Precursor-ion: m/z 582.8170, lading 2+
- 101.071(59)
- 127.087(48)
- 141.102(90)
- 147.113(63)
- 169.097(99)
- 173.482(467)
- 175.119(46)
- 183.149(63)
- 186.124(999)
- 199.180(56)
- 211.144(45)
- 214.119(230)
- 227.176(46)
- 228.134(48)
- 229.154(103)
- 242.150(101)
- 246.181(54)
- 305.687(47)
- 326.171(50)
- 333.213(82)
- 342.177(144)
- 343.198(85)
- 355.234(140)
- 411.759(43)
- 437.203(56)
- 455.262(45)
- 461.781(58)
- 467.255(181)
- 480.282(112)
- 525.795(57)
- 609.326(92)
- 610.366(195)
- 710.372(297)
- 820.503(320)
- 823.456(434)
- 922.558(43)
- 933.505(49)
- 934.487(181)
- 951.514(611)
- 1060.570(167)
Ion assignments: 101.071: Q immonium; 147.113: y1; 186.124: a2; 214.119: b2; 228.134: internal-VQ; 229.154: y2-NH3; 246.181: y2; 333.213: y3; 342.177: b3; 455.262: b4; 467.255: y8-H2O^2; 480.282: y4; 525.795: y9^2; 609.326: y5; 710.372: y6; 823.456: y7; 933.505: y8-H2O; 934.487: y8-NH3; 951.514: y8
ID: NVQLTEFSVK
Confidence: high
PTMs: none; Chemical formula: C52H85N13O17; Intensity explained: 63%; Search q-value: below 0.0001; Protein match: Methyltransferase type 11 domain-containing protein (CHLRE_06g278236v5, A0A2K3DPB0); Residues: 140-149; Order taken from the database: none
Probable second peptide in the scan: AAVTPLPGLPAR, 2+, precursor 581.85. Ions: 175.119: y1; 242.150: b3; 343.198: b4; 610.366: y6; 820.503: y8

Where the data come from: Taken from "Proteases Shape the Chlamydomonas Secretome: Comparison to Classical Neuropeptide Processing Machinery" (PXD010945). The sample derives from Chlamydomonas reinhardtii. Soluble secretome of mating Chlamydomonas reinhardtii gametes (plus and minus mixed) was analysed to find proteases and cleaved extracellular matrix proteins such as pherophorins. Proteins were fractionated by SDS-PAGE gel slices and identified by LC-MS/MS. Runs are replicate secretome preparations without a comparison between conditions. Recorded for this sample: material: soluble secretome of mating gametes; extract: SDS-PAGE gel slice, tryptic digest. The digestion used trypsin. Fragment spectra were generated by HCD and measured on Orbitrap Fusion.